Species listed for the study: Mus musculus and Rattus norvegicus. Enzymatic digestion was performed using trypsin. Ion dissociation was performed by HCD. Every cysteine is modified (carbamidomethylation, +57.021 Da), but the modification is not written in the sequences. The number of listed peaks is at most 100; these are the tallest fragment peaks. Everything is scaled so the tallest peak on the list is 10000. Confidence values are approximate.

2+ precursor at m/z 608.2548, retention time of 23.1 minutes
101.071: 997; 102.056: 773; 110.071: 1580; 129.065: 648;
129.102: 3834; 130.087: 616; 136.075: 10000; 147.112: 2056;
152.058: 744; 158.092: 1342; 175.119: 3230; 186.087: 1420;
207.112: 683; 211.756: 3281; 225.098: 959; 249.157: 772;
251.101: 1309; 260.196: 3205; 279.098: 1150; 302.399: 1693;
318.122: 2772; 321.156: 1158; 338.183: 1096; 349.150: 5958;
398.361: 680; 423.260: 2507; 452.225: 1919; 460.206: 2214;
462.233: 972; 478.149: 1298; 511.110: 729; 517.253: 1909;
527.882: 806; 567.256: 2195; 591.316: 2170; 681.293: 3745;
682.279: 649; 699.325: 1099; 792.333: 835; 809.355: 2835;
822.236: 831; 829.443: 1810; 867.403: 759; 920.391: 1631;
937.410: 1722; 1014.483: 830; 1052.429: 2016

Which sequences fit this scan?
- YDQQNDNYR (prob. 99%)

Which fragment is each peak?
101.071 is imm. Q, 136.075 is imm. Y, 158.092 is y1-17, 175.119 is y1, 251.101 is a2, 279.098 is b2, 321.156 is y2-17, 338.183 is y2, 452.225 is y3, 460.206 is y7-18(2+), 567.256 is y4, 681.293 is y5, 792.333 is y6-17, 809.355 is y6, 920.391 is y7-17, 937.410 is y7, 1052.429 is y8

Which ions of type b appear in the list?
b2.

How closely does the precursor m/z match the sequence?
Error in ppm: -0.1 (calculated m/z 608.2549).

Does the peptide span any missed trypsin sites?
It has none.

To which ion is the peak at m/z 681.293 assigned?
The annotation at m/z 681.293 is y5, which stands for the last 5 residues (NDNYR), charge 1+.